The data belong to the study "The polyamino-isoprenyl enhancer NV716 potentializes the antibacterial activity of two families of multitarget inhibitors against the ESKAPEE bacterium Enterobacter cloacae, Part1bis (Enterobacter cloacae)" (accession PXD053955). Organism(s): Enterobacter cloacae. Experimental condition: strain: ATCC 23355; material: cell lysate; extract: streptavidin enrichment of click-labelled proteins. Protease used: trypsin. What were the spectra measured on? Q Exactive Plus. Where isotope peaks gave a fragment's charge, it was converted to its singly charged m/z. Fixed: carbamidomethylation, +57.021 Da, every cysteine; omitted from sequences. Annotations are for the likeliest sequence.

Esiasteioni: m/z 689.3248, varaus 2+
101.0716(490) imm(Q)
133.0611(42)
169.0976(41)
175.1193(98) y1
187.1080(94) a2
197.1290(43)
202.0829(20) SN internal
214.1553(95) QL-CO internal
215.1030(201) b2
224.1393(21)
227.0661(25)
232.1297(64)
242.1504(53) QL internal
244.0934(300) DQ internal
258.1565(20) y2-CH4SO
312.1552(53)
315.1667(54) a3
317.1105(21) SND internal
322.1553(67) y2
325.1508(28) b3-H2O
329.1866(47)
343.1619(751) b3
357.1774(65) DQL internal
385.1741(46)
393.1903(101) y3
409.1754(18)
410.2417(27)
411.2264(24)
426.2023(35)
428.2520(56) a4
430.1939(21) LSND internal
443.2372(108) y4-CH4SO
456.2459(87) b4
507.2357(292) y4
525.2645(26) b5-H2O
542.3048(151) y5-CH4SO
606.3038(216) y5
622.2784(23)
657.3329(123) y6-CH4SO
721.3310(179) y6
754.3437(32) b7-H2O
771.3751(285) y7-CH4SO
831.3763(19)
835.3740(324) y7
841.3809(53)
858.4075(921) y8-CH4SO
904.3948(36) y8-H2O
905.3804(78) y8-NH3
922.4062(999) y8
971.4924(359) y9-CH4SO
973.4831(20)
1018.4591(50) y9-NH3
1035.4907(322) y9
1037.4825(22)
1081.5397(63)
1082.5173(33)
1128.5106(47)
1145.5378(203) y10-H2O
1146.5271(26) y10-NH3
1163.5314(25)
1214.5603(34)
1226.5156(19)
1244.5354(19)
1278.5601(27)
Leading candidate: VDQLSNDVNAM[Oxidation]R (99%)
PTMs: oxidation on M11 | Explained intensity: 89% | Bond coverage: 10 of 11 | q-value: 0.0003 | Protein: Major outer membrane lipoprotein Lpp (lpp, A0A094ZLD6) | Position in protein: 41-52